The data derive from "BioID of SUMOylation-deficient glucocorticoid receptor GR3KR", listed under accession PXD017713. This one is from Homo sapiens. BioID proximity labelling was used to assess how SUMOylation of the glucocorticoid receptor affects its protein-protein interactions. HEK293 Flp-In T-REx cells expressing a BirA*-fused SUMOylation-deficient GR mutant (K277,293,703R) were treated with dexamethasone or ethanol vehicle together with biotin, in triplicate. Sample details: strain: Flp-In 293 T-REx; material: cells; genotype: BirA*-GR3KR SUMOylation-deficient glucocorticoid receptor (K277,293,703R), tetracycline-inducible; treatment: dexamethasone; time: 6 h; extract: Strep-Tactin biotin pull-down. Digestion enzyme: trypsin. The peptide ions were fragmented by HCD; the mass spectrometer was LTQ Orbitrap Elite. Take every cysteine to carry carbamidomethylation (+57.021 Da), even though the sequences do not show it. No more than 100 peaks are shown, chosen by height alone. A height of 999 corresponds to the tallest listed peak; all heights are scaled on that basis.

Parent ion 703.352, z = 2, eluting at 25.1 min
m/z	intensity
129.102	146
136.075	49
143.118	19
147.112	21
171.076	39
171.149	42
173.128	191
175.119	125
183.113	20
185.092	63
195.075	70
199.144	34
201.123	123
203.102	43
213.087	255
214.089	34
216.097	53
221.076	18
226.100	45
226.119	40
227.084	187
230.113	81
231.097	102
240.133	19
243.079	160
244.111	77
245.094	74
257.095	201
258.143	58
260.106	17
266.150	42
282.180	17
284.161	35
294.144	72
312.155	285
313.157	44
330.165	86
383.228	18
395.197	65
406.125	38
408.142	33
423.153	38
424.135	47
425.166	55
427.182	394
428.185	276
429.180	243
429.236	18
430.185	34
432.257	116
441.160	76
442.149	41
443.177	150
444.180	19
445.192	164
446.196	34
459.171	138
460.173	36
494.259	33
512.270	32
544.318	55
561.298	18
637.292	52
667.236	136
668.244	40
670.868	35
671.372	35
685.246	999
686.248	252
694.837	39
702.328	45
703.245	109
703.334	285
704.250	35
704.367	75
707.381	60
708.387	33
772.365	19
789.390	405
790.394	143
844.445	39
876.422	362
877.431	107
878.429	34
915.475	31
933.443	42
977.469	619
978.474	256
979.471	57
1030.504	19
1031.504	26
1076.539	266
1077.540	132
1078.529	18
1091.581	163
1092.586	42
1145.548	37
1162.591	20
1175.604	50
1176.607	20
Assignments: 175.119 (y1 +R), 432.257 (y4 +GTV), 561.298 (y5 +E), 789.390 (y7 +PM), 395.197 (y7++), 876.422 (y8 +S), 977.469 (y9 +T), 1076.539 (y10 +V), 1175.604 (y11 +V), 231.097 (b2 +ET), 330.165 (b3 +V), 429.236 (b4 +V), 772.365 (y7-NH3), 213.087 (b2-H2O), 312.155 (b3-H2O), 512.270 (b5-H2O), 203.102 (a2), 694.837 (prec-NH3++), 240.133 (internal GTV-H2O), 258.143 (internal GTV), 214.089 (b2-H2O M+1), 313.157 (b3-H2O M+1), 790.394 (y7 M+1), 877.431 (y8 M+1), 878.429 (y8 M+2), 978.474 (y9 M+1), 979.471 (y9 M+2), 1077.540 (y10 M+1), 1176.607 (y11 M+1)
Sequence: ETVVTSPMEGTVR [99%]
Modified residues: none | Calculated mass: 1404.6919 Da | Intensity explained: 37% | Cleavages seen: 8 of 12 | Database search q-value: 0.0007 | Source protein: Pyruvate carboxylase, mitochondrial (PC, P11498) | Observed mass: 1404.689 Da | Order taken from the database: E1-T2, P7-M8, G10-V12